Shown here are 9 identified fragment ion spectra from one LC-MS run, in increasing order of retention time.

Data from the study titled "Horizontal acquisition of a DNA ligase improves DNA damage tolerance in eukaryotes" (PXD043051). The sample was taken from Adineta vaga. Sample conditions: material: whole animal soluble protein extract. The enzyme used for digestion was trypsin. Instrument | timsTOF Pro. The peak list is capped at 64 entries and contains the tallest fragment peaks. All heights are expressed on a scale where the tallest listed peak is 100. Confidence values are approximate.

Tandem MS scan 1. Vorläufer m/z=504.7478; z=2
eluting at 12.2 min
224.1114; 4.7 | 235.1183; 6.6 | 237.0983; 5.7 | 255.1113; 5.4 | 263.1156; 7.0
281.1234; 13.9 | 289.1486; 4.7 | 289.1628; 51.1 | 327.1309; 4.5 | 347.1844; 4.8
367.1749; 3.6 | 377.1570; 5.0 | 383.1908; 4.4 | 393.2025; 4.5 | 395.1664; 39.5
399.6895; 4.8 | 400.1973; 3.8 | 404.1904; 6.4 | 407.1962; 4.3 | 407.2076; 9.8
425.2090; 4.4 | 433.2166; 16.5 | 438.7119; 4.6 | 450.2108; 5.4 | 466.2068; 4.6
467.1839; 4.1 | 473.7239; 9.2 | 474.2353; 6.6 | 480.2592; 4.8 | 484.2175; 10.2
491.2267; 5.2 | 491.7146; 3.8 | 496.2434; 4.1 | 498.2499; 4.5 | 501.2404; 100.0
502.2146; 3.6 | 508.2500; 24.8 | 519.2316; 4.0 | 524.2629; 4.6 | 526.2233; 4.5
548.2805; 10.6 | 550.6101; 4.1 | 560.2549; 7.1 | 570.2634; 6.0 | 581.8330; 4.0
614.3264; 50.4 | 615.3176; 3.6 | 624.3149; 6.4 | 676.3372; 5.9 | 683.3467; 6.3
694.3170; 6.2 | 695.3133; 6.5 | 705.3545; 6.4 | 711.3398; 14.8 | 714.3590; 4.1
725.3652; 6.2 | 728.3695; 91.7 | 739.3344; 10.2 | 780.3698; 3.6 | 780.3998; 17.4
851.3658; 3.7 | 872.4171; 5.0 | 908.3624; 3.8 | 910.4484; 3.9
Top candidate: [Acetyl]-THNIPDNR
Match confidence: 99%
PTMs: acetylation on the N-terminus; Explained intensity: 63%; Residues whose order the peaks leave open: N7-R8
Fragment annotation: {"263.1156": "b2-H2O", "281.1234": "b2", "289.1628": "y2", "327.1309": "internal PDN", "367.1749": "a3", "377.1570": "b3-H2O", "395.1664": "b3", "404.1904": "y3", "433.2166": "y7^2", "480.2592": "a4", "484.2175": "y4-NH3", "491.2267": "b4-NH3", "501.2404": "y4", "508.2500": "b4", "614.3264": "y5", "711.3398": "y6-NH3", "728.3695": "y6"}

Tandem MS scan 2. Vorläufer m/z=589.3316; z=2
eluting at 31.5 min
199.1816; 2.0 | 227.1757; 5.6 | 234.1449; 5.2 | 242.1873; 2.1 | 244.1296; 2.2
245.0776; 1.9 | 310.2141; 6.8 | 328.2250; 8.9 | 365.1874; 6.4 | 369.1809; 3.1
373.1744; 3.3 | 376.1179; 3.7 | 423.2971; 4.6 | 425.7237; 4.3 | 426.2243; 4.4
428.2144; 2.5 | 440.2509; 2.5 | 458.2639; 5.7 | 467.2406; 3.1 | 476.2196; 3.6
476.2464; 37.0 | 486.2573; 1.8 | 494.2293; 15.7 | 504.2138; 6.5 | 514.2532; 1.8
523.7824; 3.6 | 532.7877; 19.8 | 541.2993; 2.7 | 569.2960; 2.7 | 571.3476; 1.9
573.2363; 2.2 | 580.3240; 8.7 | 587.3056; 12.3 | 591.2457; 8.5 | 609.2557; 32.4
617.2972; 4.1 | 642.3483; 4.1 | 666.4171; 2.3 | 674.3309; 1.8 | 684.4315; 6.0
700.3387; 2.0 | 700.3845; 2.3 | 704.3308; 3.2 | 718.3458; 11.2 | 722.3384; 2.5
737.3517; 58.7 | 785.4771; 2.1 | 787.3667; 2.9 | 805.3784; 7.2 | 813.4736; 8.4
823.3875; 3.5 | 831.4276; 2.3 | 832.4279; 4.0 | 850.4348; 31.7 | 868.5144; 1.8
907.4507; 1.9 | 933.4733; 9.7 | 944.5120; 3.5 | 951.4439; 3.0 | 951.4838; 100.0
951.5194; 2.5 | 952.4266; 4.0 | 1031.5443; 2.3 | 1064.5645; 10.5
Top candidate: LITLKDEMSK
Match confidence: 99%
PTMs: none; Explained intensity: 84%; Residues whose order the peaks leave open: none
Fragment annotation: {"199.1816": "a2", "227.1757": "b2", "234.1449": "y2", "242.1873": "internal LK", "244.1296": "internal KD", "245.0776": "internal DE", "310.2141": "b3-H2O", "328.2250": "b3", "365.1874": "y3", "369.1809": "y6^2", "373.1744": "internal KDE", "376.1179": "internal DEM", "423.2971": "b4-H2O", "425.7237": "y7^2", "426.2243": "y7^2 13C", "458.2639": "internal TLKD", "467.2406": "y8-H2O^2", "476.2196": "y4-H2O", "476.2464": "y8^2", "486.2573": "internal LKDE", "494.2293": "y4", "504.2138": "internal KDEM", "523.7824": "y9-H2O^2", "532.7877": "y9^2", "580.3240": "precursor-H2O^2", "591.2457": "y5-H2O", "609.2557": "y5", "666.4171": "b6-H2O", "684.4315": "b6", "737.3517": "y6", "785.4771": "a7", "813.4736": "b7", "832.4279": "y7-H2O", "850.4348": "y7", "933.4733": "y8-H2O", "944.5120": "b8", "951.4838": "y8", "1031.5443": "b9", "1064.5645": "y9"}

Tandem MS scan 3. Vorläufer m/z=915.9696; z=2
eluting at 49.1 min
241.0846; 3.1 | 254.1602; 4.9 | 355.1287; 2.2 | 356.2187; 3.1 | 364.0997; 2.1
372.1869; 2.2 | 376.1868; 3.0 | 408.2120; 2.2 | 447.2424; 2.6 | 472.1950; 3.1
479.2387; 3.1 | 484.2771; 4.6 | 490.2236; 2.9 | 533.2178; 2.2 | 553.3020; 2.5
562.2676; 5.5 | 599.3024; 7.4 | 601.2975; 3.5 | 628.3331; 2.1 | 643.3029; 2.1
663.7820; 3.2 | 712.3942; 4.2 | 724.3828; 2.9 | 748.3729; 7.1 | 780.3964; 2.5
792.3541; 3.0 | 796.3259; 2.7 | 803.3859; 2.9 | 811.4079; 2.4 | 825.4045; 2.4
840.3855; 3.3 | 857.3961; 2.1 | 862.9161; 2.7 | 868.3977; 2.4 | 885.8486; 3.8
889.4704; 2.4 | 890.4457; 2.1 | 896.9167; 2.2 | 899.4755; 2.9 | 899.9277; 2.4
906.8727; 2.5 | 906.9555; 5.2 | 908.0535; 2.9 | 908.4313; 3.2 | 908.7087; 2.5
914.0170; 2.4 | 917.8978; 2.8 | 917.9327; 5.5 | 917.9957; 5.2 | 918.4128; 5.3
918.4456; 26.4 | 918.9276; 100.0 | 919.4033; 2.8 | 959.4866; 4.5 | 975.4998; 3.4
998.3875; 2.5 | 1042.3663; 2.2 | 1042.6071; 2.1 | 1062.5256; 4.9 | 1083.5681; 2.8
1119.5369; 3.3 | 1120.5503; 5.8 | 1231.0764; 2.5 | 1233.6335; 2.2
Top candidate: ILEQDLGSVQGTSQMPK
Match confidence: 90%
PTMs: none; Explained intensity: 15%; Residues whose order the peaks leave open: I1-E3, V9-Q10, G11-K17
Fragment annotation: {"356.2187": "b3", "479.2387": "y9-H2O^2", "484.2771": "b4", "599.3024": "b5", "712.3942": "b6", "748.3729": "y7", "906.9555": "precursor-H2O^2", "975.4998": "y9", "1062.5256": "y10", "1083.5681": "b10", "1119.5369": "y11"}

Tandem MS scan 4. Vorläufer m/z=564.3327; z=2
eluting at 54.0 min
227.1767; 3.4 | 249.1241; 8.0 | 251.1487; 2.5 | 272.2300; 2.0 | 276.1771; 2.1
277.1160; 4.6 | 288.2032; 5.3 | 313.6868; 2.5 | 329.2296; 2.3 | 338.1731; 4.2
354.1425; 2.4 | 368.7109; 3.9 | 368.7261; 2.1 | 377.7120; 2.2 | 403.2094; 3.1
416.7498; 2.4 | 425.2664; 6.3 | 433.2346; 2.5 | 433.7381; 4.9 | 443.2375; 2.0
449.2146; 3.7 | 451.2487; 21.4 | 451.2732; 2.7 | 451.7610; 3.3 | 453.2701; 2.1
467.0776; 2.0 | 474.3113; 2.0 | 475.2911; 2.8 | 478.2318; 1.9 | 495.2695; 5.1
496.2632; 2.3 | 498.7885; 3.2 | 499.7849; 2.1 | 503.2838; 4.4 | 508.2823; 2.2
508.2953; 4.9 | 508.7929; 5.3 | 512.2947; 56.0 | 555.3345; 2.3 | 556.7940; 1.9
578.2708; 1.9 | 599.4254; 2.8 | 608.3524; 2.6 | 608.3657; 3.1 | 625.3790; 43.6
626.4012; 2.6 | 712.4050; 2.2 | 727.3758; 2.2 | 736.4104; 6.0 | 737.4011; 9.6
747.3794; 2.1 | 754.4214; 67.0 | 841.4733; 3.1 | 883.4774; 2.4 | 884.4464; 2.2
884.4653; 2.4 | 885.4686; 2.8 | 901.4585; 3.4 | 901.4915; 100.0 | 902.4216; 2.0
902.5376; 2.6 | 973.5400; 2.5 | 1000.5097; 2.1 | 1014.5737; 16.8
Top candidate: LLFEISHLR
Match confidence: 99%
PTMs: none; Explained intensity: 75%; Residues whose order the peaks leave open: L8-R9
Fragment annotation: {"227.1767": "b2", "251.1487": "internal HL", "288.2032": "y2", "368.7109": "y6-H2O^2", "377.7120": "y6^2", "425.2664": "y3", "451.2487": "y7^2", "475.2911": "a4", "495.2695": "y4-NH3", "498.7885": "y8-H2O^2", "503.2838": "b4", "512.2947": "y4", "608.3524": "y5-NH3", "625.3790": "y5", "736.4104": "y6-H2O", "737.4011": "y6-NH3", "754.4214": "y6", "883.4774": "y7-H2O", "884.4653": "y7-NH3", "901.4915": "y7", "1014.5737": "y8"}

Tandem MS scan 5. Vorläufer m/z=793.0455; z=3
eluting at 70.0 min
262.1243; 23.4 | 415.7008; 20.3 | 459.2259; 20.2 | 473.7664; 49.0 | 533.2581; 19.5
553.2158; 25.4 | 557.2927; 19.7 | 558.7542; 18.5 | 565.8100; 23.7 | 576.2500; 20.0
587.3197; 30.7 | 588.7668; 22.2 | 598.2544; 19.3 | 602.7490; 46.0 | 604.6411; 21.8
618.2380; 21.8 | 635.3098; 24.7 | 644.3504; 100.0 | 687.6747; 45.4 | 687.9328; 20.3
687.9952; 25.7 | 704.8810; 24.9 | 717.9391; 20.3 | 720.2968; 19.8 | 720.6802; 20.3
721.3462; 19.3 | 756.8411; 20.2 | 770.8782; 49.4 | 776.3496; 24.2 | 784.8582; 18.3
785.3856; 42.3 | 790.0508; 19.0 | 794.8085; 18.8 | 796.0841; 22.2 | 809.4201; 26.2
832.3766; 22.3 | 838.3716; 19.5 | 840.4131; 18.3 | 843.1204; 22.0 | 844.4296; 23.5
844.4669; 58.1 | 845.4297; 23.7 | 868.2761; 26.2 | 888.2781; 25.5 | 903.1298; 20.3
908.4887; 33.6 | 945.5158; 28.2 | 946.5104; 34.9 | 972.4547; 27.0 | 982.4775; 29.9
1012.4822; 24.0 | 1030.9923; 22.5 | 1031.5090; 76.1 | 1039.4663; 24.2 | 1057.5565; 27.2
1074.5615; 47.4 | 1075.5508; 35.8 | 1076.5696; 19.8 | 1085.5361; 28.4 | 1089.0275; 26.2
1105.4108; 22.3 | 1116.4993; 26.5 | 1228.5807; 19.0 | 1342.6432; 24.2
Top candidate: SNDPFEHYDVVETSLHFNVK
Match confidence: 90%
PTMs: none; Explained intensity: 27%; Residues whose order the peaks leave open: S1-D3, F5-E6, H7-D9, S14-L15, H16-K20
Fragment annotation: {"553.2158": "b9^2", "587.3197": "y10^2", "602.7490": "b10^2", "644.3504": "y5", "687.6747": "y17^3", "844.4296": "y14^2", "844.4669": "y7", "945.5158": "y8", "982.4775": "y16^2", "1030.9923": "y17^2", "1074.5615": "y9", "1105.4108": "b9"}

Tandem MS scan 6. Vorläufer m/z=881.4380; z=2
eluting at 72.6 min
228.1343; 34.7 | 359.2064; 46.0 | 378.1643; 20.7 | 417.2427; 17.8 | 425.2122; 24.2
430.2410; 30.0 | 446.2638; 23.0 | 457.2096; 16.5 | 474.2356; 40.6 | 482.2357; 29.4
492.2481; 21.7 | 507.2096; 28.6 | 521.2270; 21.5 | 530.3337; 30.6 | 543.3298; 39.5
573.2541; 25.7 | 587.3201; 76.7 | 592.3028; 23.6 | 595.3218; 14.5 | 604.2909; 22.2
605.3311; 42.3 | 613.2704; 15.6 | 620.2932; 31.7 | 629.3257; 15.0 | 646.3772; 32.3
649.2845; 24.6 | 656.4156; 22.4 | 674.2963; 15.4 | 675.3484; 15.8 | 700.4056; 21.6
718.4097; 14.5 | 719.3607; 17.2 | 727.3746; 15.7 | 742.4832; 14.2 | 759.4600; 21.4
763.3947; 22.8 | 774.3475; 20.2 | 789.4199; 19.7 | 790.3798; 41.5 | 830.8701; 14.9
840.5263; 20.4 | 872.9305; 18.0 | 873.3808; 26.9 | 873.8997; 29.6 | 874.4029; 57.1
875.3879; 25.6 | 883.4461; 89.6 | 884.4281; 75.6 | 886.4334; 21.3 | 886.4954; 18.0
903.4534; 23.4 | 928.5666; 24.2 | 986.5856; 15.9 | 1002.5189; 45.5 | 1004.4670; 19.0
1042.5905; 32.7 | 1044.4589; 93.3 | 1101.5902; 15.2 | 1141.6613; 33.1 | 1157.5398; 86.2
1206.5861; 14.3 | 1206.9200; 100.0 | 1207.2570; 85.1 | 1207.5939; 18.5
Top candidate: INYTIIC[Carbamidomethyl]GTMLGSYR
Match confidence: 99%
PTMs: carbamidomethylation on C7; Explained intensity: 29%; Residues whose order the peaks leave open: I1-N2, Y3-T4, G8-M10, S13-R15
Fragment annotation: {"228.1343": "b2", "425.2122": "y3", "474.2356": "b4-H2O", "482.2357": "y4", "492.2481": "b4", "587.3201": "b5-H2O", "595.3218": "y5", "605.3311": "b5", "700.4056": "b6-H2O", "718.4097": "b6", "872.9305": "precursor-NH3^2", "884.4281": "y8", "1044.4589": "y9", "1157.5398": "y10"}

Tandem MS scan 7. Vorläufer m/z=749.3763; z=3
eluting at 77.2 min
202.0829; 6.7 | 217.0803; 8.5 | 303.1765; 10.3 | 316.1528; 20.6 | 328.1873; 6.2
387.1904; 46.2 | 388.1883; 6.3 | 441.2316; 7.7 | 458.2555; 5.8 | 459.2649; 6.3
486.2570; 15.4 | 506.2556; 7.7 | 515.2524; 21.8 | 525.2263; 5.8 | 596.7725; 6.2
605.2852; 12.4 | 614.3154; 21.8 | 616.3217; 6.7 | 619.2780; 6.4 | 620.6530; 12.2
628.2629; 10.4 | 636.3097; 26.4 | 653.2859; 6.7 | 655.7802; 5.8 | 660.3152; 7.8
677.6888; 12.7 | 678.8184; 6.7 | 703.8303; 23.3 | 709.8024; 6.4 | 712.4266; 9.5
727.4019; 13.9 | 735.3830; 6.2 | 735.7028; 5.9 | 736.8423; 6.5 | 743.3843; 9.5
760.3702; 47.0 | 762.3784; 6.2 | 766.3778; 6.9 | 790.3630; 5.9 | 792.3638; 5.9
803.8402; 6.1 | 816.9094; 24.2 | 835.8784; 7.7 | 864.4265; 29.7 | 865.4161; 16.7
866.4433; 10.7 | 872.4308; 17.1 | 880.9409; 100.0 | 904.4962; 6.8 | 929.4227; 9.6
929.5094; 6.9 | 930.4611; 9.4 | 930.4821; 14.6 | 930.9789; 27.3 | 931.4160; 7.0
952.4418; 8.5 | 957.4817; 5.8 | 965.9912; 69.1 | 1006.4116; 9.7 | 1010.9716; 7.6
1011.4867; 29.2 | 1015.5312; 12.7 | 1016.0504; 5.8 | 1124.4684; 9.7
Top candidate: TDVAVQIISNIYHNYPDQR
Match confidence: 99%
PTMs: none; Explained intensity: 60%; Residues whose order the peaks leave open: T1-D2, N10-Y12, N14-Y15, P16-D17, Q18-R19
Fragment annotation: {"202.0829": "internal SN", "217.0803": "b2", "303.1765": "y2", "316.1528": "b3", "387.1904": "b4", "486.2570": "b5", "515.2524": "y4", "614.3154": "b6", "660.3152": "y10^2", "703.8303": "y11^2", "727.4019": "b7", "743.3843": "precursor-H2O^3", "760.3702": "y12^2", "792.3638": "y6", "816.9094": "y13^2", "866.4433": "b15^2", "872.4308": "y14-NH3^2", "880.9409": "y14^2", "929.4227": "y7", "930.4821": "y15^2", "930.9789": "y15^2 13C", "957.4817": "y16-NH3^2", "965.9912": "y16^2", "1015.5312": "y17^2"}

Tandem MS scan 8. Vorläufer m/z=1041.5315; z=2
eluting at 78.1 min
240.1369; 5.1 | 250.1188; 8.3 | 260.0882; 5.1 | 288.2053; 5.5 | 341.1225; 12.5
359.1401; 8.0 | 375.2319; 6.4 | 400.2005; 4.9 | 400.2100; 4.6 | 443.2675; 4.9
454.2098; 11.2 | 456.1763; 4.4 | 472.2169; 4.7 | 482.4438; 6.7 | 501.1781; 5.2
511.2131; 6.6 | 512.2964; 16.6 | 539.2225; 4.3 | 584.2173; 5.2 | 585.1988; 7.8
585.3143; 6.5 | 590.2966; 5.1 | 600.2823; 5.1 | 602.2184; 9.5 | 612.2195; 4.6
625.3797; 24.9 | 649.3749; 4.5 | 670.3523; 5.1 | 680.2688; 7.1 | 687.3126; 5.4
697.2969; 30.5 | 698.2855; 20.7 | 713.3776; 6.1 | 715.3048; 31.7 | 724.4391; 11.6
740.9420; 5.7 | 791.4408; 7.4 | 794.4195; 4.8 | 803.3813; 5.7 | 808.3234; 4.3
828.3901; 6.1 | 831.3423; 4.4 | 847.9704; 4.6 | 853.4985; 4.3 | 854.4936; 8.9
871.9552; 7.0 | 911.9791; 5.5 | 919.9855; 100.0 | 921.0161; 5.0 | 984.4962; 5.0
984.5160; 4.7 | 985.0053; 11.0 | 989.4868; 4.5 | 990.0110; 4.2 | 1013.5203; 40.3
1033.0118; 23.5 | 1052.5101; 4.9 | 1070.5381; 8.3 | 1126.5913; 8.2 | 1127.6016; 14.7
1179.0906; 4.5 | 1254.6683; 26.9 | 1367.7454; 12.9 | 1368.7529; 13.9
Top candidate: NEPC[Carbamidomethyl]TIIQIC[Carbamidomethyl]EVIHSIR
Match confidence: 99%
PTMs: carbamidomethylation on C4 and carbamidomethylation on C10; Explained intensity: 67%; Residues whose order the peaks leave open: P3-C4, I16-R17
Fragment annotation: {"288.2053": "y2", "359.1401": "internal PC[Carbamidomethyl]T", "375.2319": "y3", "501.1781": "b4", "512.2964": "y4", "584.2173": "b5-H2O", "585.1988": "b5-NH3", "602.2184": "b5", "625.3797": "y5", "687.3126": "a6", "697.2969": "b6-H2O", "698.2855": "b6-NH3", "715.3048": "b6", "724.4391": "y6", "791.4408": "y13^2", "828.3901": "b7", "853.4985": "y7", "919.9855": "y15^2", "984.4962": "y16^2", "985.0053": "y16^2 13C", "1013.5203": "y8", "1033.0118": "precursor-NH3^2", "1052.5101": "b9-NH3", "1126.5913": "y9", "1254.6683": "y10", "1367.7454": "y11", "1368.7529": "y11 13C"}

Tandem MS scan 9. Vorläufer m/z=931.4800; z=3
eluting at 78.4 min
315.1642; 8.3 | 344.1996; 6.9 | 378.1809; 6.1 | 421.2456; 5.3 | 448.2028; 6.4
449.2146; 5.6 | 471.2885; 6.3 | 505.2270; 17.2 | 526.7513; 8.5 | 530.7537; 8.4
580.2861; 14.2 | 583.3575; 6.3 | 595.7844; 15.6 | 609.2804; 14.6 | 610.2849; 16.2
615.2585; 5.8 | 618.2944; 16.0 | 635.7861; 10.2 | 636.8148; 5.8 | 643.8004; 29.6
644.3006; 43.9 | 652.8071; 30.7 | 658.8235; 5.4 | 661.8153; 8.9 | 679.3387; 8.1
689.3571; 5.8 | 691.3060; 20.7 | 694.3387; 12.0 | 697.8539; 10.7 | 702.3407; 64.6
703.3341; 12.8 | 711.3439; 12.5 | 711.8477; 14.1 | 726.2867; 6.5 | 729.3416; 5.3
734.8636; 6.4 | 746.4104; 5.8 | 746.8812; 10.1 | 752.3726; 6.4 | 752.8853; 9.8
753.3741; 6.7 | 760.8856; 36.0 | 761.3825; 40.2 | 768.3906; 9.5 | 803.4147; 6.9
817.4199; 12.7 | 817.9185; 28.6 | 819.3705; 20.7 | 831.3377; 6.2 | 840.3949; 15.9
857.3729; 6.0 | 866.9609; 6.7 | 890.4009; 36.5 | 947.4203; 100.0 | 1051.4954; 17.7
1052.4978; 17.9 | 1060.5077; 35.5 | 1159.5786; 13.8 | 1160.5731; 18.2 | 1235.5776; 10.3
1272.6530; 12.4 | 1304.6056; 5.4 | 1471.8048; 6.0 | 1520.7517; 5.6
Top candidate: NSAAVHPFPNPSMVAIVLGAQWGDEGK
Match confidence: 90%
PTMs: none; Explained intensity: 36%; Residues whose order the peaks leave open: N1-H6, P7-S12, M13-A15, D24-K27
Fragment annotation: {"315.1642": "y3-H2O", "448.2028": "y4", "505.2270": "y5", "530.7537": "y10^2", "580.2861": "b6", "610.2849": "b12^2", "691.3060": "y6", "817.4199": "b16^2", "819.3705": "y7", "866.9609": "b17^2", "890.4009": "y8", "947.4203": "y9", "1060.5077": "y10", "1159.5786": "y11", "1160.5731": "y11 13C", "1272.6530": "y12", "1520.7517": "b15"}